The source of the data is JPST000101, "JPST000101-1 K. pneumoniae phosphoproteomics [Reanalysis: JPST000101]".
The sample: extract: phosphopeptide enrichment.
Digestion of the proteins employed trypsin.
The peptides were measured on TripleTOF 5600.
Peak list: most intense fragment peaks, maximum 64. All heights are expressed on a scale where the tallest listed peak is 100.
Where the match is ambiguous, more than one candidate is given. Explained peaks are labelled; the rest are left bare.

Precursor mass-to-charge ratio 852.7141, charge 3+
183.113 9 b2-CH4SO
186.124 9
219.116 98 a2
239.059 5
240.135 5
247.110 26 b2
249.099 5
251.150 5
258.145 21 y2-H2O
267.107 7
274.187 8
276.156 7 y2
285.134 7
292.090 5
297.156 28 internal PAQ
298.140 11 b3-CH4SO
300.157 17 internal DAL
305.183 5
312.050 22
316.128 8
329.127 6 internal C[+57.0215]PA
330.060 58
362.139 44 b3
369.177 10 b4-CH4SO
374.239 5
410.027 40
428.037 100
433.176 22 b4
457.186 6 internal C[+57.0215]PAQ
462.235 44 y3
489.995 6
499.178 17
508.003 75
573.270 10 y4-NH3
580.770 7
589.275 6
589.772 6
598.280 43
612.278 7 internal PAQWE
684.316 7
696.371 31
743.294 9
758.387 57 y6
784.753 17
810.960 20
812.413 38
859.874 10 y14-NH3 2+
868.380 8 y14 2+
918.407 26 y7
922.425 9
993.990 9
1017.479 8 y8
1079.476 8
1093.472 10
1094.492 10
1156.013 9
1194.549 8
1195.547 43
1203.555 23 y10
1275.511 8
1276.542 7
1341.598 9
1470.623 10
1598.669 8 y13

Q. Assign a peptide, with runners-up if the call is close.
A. M[+15.9949]VDALQFHEEHGEVC[+57.0215]PAQWEK (very strong, 99%)

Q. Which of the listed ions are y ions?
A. y2, y3, y6, y7, y8, y10, y13 and y14.